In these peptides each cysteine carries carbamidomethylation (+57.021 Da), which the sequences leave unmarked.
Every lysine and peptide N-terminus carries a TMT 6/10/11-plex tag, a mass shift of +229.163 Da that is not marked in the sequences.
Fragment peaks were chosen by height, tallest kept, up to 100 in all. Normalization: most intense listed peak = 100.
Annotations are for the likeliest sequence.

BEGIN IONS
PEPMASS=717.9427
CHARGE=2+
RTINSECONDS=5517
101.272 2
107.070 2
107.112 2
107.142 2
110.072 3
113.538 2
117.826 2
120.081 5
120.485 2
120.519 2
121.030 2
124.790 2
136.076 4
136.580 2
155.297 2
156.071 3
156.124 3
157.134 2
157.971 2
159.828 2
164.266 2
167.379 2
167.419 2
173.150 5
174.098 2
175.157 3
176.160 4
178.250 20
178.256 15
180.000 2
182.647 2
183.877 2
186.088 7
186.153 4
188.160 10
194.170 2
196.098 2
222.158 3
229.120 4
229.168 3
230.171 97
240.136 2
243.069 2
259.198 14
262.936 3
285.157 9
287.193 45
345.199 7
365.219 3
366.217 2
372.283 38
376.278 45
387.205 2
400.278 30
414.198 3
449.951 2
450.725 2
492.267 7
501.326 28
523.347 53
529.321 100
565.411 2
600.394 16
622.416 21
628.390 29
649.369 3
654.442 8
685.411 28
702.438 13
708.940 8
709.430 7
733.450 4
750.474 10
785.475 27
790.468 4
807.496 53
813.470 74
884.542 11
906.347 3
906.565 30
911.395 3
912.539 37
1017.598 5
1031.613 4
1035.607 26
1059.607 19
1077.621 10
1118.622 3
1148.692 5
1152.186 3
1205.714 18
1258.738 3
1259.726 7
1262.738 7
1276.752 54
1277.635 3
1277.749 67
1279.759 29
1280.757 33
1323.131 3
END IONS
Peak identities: 120.081: immonium F | 186.088: int GQ | 229.120: int EV | 230.171: tag ion | 259.198: a1 | 285.157: int VGQ | 287.193: b1 | 372.283: a2 | 376.278: y1 | 400.278: b2 | 414.198: int EVGQ | 501.326: a3 | 523.347: y2 | 529.321: b3 | 600.394: a4 | 622.416: y3 | 628.390: b4 | 685.411: b5 | 708.940: precursor-H2O²⁺ | 709.430: precursor-NH3²⁺ | 733.450: y4-NH3 | 750.474: y4 | 785.475: a6 | 790.468: y5-NH3 | 807.496: y5 | 813.470: b6 | 884.542: a7 | 906.565: y6 | 912.539: b7 | 1017.598: y7-H2O | 1031.613: a8 | 1035.607: y7 | 1059.607: b8 | 1148.692: y8
First choice: GIEVGQVFK
Match confidence: 99%
Mods: only the fixed ones
Monoisotopic mass: 1433.8648 Da
Explained intensity: 67%
Backbone bonds with an ion: 8 of 8
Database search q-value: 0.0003
Protein match: Proline--tRNA ligase (proS, B8FR28)
Taxon: Desulfitobacterium hafniense
Precursor neutral mass: 1433.871 Da
Order not shown by the fragments: none

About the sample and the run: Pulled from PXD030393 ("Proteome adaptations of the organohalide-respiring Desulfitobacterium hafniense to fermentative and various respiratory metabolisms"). Sample from Desulfitobacterium hafniense DCB-2. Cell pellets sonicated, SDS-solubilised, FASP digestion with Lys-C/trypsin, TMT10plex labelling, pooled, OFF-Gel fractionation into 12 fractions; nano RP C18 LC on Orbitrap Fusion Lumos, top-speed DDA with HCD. Sample conditions: strain: DCB-2; material: cells; extract: OFF-Gel peptide fraction; fraction: 03. Digestion of the proteins employed trypsin. Which instrument and fragmentation? Orbitrap Fusion Lumos and HCD.